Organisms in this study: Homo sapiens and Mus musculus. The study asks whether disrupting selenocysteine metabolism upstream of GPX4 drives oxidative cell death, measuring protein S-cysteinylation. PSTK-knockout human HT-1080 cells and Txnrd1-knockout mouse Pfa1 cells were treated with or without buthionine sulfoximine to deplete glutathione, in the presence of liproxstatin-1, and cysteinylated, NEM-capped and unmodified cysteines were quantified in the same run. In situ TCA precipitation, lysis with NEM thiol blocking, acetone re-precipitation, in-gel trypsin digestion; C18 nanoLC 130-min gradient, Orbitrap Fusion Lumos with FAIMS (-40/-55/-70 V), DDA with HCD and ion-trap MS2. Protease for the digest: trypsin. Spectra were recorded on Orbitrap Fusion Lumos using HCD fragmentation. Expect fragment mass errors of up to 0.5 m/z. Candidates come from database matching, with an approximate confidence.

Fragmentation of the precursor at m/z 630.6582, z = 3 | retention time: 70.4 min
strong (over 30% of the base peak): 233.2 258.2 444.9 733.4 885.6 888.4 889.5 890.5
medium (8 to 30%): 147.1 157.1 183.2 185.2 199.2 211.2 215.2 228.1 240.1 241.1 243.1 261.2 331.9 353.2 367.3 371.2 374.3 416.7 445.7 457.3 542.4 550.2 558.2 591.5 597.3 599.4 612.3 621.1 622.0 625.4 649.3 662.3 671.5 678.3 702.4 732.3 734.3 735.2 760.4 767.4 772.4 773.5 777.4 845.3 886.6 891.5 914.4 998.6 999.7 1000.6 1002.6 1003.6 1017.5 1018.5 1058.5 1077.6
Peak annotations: 147.1 -> y1 +K | 261.2 -> y2 +N | 888.4 -> y8 | 444.9 -> y8(2+) | 1058.5 -> y10 +GL | 622.0 -> y12(2+) +LA | 767.4 -> y14(2+) +QY | 1002.6 -> b10 | 649.3 -> b13-H2O(2+) | 243.1 -> y2-H2O or b5(2+) | 558.2 -> y5-NH3 or b11(2+)
Interpretation: GSPDQYLAGLLSLAENNK, probability 90%
PTMs: none
Molecular formula: C82H132N22O29
Error: -0.2 ppm
Cleavages seen: 6 of 17
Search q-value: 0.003
Protein match: Deoxyribonuclease TATDN1 (Tatdn1, Q6P8M1)
Location: 87-104
Neutral mass: 1888.953 Da
Residues the ladder does not order: G1-D4, Q5-Y6, L7-A8, G9-L10, L11-N16